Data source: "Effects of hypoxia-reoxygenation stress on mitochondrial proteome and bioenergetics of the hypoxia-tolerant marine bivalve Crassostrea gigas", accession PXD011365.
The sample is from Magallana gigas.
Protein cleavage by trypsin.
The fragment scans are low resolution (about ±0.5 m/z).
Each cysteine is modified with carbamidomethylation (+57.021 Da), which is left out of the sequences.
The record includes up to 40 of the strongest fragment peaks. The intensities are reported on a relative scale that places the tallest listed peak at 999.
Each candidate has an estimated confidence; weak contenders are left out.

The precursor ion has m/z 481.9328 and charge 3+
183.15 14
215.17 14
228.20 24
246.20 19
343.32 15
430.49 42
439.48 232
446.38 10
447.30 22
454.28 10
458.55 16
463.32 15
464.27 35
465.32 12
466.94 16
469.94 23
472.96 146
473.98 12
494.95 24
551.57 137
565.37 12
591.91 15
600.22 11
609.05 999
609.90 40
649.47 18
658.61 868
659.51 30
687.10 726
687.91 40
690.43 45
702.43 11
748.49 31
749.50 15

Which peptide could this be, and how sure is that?
AGVDLEGVKEWLK
Chance of being right: 99%

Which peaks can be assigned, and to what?
609.05 -> y10++, 658.61 -> y11++, 687.10 -> y12++, 439.48 -> y11+++, 551.57 -> y9++, 430.49 -> y7++, 228.20 -> b3, 494.95 -> y8++

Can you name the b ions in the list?
b3.